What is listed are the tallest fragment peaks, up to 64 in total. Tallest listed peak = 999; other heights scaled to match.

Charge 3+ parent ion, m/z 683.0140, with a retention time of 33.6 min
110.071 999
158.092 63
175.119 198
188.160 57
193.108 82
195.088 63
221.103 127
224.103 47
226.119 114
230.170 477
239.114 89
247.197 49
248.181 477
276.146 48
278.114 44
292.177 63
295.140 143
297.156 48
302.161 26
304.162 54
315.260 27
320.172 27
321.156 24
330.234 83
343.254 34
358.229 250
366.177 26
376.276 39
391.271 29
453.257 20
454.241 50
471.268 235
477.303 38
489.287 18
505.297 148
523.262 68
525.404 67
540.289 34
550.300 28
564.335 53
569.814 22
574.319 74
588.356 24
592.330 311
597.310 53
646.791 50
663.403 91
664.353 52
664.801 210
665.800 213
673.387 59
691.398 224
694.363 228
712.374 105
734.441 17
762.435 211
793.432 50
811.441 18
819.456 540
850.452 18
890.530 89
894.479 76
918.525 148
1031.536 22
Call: [TMT6plex]-QFSVAGVHTVPGS[Phospho]PQAR - more likely than not, 75% / [TMT6plex]-QFSVAGVHT[Phospho]VPGSPQAR - less likely, 25%
Localization is not certain.
Neutral mass: 2046.020 Da
Annotation, taking the likeliest candidate:
y1+	175.119
y4+	471.268
b1+	358.229
b2+	505.297
b3+	592.330
b4+	691.398
b5+	762.435
b6+	819.456
b7+	918.525
y1-NH3+	158.092
y4-H2O+	453.257
y4-NH3+	454.241
y5-H3PO4+	540.289
y6-H3PO4+	597.310
y7-H3PO4+	694.363
y8-H3PO4+	793.432
y9-H3PO4+	894.479
y10-H3PO4+	1031.536
b3-H2O+	574.319
b4-H2O+	673.387
b9-H2O++	569.814
a1+	330.234
a2+	477.303
a3+	564.335
a4+	663.403
a5+	734.441
a7+	890.530
internal-HT-H2O	221.103
internal-PQ	226.119
internal-HT	239.114
internal-PQA	297.156
immonium H	110.071
whole tag	230.170

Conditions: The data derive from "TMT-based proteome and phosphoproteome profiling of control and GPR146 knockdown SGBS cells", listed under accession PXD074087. Sample from Homo sapiens. Urea lysis, TCEP/chloroacetamide, Lys-C/trypsin digestion, HLB desalting; TiO2 phosphopeptide enrichment; TMT6plex labelling, pooling, high-pH RP fractionation; nLC1000 with 50 cm EasySpray C18, 70 min gradient, Orbitrap Fusion Lumos DDA positive mode, HCD. Experimental condition: strain: SGBS; material: preadipocyte cells; extract: TiO2-enriched phosphopeptides; multiplexed conditions: control and GPR146 knockdown, 3 replicates each. Proteolytic enzyme: trypsin. Recorded with HCD fragmentation (instrument: Orbitrap Fusion Lumos).